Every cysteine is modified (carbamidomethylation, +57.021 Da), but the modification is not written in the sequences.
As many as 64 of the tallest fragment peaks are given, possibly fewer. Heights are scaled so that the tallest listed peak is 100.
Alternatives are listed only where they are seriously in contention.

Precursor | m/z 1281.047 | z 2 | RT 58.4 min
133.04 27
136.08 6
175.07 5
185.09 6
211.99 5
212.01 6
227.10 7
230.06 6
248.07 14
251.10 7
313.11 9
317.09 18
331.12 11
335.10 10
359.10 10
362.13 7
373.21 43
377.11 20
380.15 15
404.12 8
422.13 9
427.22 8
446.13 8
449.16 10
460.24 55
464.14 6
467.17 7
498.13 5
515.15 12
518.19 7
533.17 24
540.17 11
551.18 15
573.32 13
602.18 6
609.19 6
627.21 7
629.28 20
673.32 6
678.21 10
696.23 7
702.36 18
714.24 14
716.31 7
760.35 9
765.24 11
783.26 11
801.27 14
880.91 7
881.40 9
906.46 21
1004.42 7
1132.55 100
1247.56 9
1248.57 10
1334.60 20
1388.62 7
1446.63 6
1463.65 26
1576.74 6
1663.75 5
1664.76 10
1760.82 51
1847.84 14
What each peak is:
373.21 y3+ +PEK
460.24 y4+ +S
573.32 y5+ +I
702.36 y6+ +E
906.46 y8+ +GF
1132.55 y10+ +PE
1247.56 y11+ +D
1334.60 y12+ +S
1463.65 y13+ +E
1576.74 y14+ +I
1663.75 y15+ +S
1760.82 y16+ +P
880.91 y16++
1847.84 y17+ +S
175.07 b2+ +SS
335.10 b3+ +C
422.13 b4+ +S
551.18 b5+ +E
714.24 b6+ +Y
801.27 b7+ +S
1446.63 y13-NH3+
317.09 b3-H2O+
404.12 b4-H2O+
533.17 b5-H2O+
696.23 b6-H2O+
783.26 b7-H2O+
185.09 int. SP
227.10 int. PE
230.06 int. SC-H2O
248.07 int. SC
251.10 int. YS
359.10 int. CSE-H2O
362.13 int. SEY-H2O
377.11 int. CSE
380.15 int. SEY
427.22 int. PSIE
464.14 int. SCSE
467.17 int. SEYS
540.17 int. CSEY
629.28 int. PSIESD
673.32 int. PEGFEI
133.04 imm. C(cam)
136.08 imm. Y
881.40 y16++ iso1
1248.57 y11+ iso1
1664.76 y15+ iso1
Sequence: SSCSEYSPSIESDPEGFEISPEK
Confidence: secure
Modified residues: only the fixed ones; Calculated monoisotopic mass: 2560.0799 Da; Share of listed intensity explained: 84%; Observed mass: 2560.079 Da

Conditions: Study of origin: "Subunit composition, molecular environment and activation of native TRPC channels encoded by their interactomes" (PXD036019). The study's record names Mus musculus and Rattus norvegicus. The sample: material: brain plasma membrane-enriched fraction; genotype: TRPC1 knockout; treatment: affinity purification with anti-TRPC1 antibodies (1A+1B); extract: solubilised in ComplexioLyte CL-91. Enzymatic digestion was performed using trypsin.